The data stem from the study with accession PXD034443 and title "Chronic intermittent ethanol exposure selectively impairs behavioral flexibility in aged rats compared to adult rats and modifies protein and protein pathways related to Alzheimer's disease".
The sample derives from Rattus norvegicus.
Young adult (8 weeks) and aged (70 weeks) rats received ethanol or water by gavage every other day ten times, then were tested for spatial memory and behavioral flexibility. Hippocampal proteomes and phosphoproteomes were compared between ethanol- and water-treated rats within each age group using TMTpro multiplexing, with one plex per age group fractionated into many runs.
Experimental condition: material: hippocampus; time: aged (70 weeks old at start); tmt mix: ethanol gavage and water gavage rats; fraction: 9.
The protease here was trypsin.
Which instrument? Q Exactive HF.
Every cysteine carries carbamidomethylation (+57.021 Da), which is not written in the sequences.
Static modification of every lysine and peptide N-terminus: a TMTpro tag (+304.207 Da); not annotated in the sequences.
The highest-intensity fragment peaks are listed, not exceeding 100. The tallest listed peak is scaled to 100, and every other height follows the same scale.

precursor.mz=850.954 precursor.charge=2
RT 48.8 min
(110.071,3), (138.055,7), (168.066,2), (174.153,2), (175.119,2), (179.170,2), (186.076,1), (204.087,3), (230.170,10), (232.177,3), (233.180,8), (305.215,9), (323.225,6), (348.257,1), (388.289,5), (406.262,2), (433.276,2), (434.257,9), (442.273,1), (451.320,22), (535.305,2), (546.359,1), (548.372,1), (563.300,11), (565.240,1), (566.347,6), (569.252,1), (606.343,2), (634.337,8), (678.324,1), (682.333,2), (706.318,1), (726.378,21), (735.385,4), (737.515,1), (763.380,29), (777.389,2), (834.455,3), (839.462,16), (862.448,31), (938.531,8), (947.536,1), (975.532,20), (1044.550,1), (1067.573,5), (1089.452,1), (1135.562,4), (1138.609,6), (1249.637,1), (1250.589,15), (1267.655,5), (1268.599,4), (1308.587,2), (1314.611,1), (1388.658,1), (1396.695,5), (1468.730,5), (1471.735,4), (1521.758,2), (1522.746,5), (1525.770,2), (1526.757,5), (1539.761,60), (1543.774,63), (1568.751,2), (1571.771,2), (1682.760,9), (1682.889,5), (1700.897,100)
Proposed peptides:
1. EEAEVICDK [very high]
PTMs: only the fixed ones; Chemical formula: C60[13C]14H123N13[15N]4O25S; Theoretical neutral mass: 1699.8948 Da; Backbone bonds with an ion: 8 of 8; Organism: Rattus norvegicus; Order not shown by the fragments: none
Annotated peaks: 305.215 tag ion | 406.262 a1 | 434.257 b1 | 451.320 y1 | 535.305 a2 | 563.300 b2 | 566.347 y2 | 606.343 a3 | 634.337 b3 | 726.378 y3 | 735.385 a4 | 763.380 b4 | 834.455 a5 | 839.462 y4 | 862.448 b5 | 938.531 y5 | 947.536 a6 | 975.532 b6 | 1067.573 y6 | 1135.562 b7 | 1138.609 y7 | 1249.637 y8-H2O | 1250.589 b8 | 1267.655 y8 | 1700.897 precursor